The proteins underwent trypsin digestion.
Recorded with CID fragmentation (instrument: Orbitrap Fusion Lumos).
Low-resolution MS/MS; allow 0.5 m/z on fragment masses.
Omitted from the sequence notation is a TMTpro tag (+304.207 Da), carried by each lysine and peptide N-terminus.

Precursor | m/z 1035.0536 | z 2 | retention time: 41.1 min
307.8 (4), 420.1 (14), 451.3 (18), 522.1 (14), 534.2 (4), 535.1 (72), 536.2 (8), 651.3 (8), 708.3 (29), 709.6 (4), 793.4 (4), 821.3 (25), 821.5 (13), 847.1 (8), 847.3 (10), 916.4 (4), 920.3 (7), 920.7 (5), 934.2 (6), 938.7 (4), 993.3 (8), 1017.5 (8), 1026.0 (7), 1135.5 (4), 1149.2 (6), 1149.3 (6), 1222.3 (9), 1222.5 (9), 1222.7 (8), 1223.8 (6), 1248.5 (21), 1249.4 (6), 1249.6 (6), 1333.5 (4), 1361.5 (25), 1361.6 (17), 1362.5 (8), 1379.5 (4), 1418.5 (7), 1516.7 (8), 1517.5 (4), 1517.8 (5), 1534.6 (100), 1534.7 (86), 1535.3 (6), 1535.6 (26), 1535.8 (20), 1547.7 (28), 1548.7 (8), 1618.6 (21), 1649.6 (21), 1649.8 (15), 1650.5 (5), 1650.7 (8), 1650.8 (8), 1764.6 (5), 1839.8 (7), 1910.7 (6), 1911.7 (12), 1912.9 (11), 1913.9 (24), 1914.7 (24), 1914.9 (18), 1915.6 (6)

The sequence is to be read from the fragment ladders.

With a charge of 2+, the precursor at m/z 1035.0536 amounts to 2068.093 Da as a neutral molecule.

y ladder from the C-terminus, baseline water + proton = 19.018:
y1 451.3: +432.3 = K(+304.21)
y2 522.1: +70.8 = A
y3 651.3: +129.2 = E
y4 708.3: +57.0 = G
y5 821.3: +113.0 = L/I
y ion 1135.5: +314.2 = a gap consistent with Q + W
y ion 1222.5: +87.0 = S
y ion 1534.6: +312.1 = perhaps R + R
y ion 1649.6: +115.0 = D
Mass difference, last y ion to MH+: 419.5 = D with the terminal +304.21

In the b series, reading runs from the N-terminus and begins at a proton (1.007):
b1 420.1: +419.1 = D with the terminal +304.21
b2 535.1: +115.0 = D
b ion 847.3: +312.2 = perhaps R + R
b ion 934.2: +86.9 = S
b ion 1149.3: +215.1 = a gap consistent with N + T, or Q + S
b ion 1248.5: +99.2 = V
b ion 1361.5: +113.0 = L/I
b ion 1418.5: +57.0 = G
b ion 1547.7: +129.2 = E
b ion 1618.6: +70.9 = A
From: last b ion; to: whole peptide (MH+ - H2O); difference: 432.5 = K(+304.21)

Together the steps give DD[312.2]S[215.1]VLGEAK, with each open stretch written as its mass. Mass does not tell L from I, so L stands for either.

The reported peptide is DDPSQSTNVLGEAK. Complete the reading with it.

312.2 Da is PSQ, whose residues add up to 312.143.
215.1 Da is TN, whose residues add up to 215.091.
Calculated mass 2068.093 Da; observed 2068.093 Da.

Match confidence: 99%
Matched peaks: y12 = 1534.6, b2 = 535.1, y4 = 708.3, b12 = 1547.7, y5 = 821.3, b10 = 1361.5, y13 = 1649.6, b13 = 1618.6, b9 = 1248.5, y1 = 451.3, b1 = 420.1, y2 = 522.1, b5 = 847.3, y9 = 1222.5, y3 = 651.3, b12+i = 1548.7, b2+i = 536.2, y12-H2O = 1516.7, b11 = 1418.5, precursor-H2O²⁺ = 1026.0, b6 = 934.2, b8 = 1149.3, b9+i = 1249.4, y8 = 1135.5, y12-H2O+i = 1517.5, b6-H2O = 916.4